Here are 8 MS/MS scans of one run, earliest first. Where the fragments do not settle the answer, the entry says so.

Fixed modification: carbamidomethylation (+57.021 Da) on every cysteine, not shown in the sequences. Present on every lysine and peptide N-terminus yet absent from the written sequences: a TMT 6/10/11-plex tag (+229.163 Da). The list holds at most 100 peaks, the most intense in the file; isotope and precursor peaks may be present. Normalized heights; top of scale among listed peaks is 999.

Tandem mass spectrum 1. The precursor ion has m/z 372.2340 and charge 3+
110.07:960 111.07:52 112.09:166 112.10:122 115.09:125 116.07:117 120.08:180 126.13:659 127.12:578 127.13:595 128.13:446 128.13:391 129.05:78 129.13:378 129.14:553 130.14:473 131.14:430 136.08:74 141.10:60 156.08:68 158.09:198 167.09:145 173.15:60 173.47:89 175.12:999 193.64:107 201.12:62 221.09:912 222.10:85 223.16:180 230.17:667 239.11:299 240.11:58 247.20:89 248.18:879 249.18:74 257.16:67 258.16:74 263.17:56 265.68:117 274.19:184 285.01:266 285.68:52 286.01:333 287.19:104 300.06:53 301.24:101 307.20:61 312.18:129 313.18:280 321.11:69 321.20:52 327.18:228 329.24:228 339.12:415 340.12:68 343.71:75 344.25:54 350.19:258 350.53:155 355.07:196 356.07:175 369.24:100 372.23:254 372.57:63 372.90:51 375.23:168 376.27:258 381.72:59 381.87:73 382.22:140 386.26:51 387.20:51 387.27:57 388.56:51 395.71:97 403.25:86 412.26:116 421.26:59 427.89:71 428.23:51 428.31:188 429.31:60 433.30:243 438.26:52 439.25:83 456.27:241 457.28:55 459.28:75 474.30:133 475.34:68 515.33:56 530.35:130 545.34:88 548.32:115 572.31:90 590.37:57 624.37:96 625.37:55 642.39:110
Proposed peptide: RSPAVTVR, probability 0.98
Matched intensity: 46%; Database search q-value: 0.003
Fragment ions: y1 +R (175.12); y2 +V (274.19); y3 +T (375.23); y4 +V (474.30); y5 +A (545.34); y6 +P (642.39); b1^2 +R (193.64); b4^2 +SPA (321.20); b6^2 +VT (421.26); y1-NH3 (158.09); y2-NH3 (257.16); y6-NH3^2 (313.18); b2-NH3 (456.27); b4-NH3 (624.37); b6-H2O^2 (412.26); precursor^3 (372.23); R-NH3 immonium (112.09); intact tag (230.17); reporter ion (126.13); reporter ion (127.12); reporter ion (127.13); reporter ion (128.13); reporter ion (128.13); reporter ion (129.13); reporter ion (129.14); reporter ion (130.14); reporter ion (131.14); precursor^3 13C (372.57); precursor^3 13C2 (372.90); b2-NH3 13C (457.28); b4-NH3 13C (625.37)

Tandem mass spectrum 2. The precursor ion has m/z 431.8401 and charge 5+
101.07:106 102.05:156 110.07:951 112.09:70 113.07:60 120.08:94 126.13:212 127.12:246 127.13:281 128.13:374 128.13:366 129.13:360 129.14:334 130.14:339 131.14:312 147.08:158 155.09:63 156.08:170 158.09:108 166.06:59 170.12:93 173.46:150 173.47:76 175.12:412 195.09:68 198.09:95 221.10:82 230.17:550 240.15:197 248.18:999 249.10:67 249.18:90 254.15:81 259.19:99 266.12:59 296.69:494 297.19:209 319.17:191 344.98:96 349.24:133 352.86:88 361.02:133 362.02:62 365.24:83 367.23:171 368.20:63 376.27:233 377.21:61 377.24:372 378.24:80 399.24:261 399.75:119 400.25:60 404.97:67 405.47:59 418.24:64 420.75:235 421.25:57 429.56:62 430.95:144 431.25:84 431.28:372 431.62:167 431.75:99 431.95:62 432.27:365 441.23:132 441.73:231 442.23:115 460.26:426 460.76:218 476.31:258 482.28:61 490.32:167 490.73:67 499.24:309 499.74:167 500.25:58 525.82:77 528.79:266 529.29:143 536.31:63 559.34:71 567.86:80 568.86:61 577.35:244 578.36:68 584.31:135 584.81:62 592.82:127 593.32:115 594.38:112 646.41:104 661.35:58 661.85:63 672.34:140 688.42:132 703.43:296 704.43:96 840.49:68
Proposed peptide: unidentified

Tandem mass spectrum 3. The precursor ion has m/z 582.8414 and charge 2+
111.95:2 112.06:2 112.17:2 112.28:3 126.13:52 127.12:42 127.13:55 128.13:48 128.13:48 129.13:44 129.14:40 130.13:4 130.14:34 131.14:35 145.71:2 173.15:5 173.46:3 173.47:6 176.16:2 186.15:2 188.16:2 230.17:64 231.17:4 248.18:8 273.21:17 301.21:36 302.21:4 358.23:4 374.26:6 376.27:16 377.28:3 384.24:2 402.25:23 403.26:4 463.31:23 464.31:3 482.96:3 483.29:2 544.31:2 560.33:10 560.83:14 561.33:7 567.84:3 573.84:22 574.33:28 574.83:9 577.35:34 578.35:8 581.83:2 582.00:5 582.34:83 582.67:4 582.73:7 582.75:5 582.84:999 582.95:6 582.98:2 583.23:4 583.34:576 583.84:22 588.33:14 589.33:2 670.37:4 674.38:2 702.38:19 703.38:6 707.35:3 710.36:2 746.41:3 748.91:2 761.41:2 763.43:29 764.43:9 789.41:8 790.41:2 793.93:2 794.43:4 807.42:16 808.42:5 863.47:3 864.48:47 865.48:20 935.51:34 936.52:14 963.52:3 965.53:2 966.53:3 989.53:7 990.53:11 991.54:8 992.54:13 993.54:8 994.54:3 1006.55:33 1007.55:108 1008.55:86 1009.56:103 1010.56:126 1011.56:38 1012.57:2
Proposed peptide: unidentified

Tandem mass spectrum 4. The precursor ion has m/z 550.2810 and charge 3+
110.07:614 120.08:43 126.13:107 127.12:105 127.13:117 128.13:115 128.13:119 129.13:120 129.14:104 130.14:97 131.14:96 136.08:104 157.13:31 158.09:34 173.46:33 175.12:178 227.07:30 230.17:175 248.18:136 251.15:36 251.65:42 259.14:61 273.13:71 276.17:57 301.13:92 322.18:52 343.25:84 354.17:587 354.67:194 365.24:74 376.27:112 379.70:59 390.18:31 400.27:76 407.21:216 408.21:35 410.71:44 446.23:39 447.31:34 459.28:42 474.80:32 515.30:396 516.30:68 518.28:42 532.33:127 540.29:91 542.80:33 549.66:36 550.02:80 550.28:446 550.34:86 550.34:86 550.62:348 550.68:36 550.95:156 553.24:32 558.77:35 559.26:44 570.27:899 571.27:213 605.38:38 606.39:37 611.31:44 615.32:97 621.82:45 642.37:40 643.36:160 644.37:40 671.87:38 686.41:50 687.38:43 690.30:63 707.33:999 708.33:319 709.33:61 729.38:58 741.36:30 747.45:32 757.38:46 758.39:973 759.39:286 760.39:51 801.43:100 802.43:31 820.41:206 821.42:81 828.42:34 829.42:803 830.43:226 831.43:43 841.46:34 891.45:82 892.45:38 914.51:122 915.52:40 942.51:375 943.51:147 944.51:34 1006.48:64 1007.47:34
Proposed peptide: no peptide assigned

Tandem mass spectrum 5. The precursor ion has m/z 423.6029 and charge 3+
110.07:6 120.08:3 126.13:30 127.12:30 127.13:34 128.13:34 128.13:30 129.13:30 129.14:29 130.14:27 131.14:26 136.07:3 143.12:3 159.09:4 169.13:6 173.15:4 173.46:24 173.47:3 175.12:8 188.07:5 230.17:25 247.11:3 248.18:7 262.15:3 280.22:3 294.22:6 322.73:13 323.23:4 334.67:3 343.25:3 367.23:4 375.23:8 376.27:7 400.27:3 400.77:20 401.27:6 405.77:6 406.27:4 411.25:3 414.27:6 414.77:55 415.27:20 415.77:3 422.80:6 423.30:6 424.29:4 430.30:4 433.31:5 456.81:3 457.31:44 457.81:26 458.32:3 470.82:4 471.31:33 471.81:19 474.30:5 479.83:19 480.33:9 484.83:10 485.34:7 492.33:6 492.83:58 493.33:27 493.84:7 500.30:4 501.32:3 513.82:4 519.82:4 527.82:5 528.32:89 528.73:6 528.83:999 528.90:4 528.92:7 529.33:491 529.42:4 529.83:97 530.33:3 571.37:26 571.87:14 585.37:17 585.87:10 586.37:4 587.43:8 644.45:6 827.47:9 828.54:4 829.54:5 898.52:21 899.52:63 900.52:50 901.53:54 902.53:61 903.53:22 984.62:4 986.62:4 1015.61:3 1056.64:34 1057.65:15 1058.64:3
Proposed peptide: unidentified

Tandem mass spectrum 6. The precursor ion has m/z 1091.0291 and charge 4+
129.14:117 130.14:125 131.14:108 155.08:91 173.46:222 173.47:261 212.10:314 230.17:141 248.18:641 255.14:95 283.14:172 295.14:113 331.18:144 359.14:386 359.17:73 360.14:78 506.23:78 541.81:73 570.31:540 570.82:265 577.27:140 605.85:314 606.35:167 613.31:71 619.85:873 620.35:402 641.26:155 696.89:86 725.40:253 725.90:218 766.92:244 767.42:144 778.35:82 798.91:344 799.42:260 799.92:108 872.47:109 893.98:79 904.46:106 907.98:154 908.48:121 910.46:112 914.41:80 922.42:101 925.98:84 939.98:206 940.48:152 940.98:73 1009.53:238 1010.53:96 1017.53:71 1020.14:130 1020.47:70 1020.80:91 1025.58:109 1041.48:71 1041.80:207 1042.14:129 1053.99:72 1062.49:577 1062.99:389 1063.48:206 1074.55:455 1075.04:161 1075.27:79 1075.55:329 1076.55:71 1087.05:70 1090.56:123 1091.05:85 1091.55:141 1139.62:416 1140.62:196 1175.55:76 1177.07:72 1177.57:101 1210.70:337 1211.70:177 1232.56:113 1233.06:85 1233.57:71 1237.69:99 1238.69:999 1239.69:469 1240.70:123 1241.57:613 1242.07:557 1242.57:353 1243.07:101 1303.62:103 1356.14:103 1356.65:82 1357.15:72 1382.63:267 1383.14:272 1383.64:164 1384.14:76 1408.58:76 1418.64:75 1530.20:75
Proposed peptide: unassigned

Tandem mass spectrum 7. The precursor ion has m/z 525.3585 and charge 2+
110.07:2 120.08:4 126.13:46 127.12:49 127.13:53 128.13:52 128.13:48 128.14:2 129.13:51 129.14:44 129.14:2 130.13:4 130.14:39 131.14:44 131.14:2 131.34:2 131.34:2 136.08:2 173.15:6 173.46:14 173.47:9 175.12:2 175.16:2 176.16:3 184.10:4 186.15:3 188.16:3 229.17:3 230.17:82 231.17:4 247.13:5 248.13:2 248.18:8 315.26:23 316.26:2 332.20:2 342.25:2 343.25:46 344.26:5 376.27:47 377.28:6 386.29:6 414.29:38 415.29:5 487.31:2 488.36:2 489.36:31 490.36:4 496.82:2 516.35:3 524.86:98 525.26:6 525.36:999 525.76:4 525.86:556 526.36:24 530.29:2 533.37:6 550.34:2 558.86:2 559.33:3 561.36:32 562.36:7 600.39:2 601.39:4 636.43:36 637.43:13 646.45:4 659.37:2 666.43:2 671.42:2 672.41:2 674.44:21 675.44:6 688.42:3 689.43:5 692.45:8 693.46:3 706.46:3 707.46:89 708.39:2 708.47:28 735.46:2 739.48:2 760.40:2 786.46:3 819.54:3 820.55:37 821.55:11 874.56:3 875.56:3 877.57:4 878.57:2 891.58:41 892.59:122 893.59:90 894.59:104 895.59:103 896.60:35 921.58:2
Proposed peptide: unassigned

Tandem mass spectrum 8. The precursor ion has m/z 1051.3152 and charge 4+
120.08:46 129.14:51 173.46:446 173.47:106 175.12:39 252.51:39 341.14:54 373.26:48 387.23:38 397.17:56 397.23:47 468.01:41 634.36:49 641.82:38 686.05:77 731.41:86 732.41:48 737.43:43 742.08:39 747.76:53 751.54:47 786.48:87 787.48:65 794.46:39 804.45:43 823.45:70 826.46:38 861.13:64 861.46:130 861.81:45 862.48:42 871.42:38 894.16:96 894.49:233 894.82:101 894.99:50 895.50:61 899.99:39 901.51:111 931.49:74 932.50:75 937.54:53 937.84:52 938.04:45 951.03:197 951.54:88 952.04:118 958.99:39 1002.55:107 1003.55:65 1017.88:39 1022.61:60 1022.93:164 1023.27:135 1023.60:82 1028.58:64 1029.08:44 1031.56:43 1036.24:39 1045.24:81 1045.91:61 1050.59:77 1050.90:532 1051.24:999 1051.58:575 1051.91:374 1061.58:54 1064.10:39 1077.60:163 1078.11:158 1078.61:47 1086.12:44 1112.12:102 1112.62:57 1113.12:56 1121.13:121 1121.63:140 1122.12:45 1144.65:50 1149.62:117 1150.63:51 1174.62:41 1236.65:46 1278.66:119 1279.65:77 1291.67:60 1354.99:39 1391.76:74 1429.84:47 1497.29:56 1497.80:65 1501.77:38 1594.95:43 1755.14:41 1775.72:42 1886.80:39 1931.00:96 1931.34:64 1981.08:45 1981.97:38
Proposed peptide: not identified

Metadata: Sample species: Thermochaetoides thermophila. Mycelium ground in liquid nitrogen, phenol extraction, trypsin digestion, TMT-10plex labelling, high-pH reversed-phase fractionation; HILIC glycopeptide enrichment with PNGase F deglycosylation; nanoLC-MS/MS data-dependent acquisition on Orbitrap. Conditions of this sample: strain: CGMCC 3.17990; material: mycelium; medium: CCM medium; time: 3 days growth; temperature: 30, 50 and 55 °C mixed in one TMT set; fraction: 18. Proteolysis: trypsin. The spectra come from Q Exactive Plus, and fragmentation was by HCD.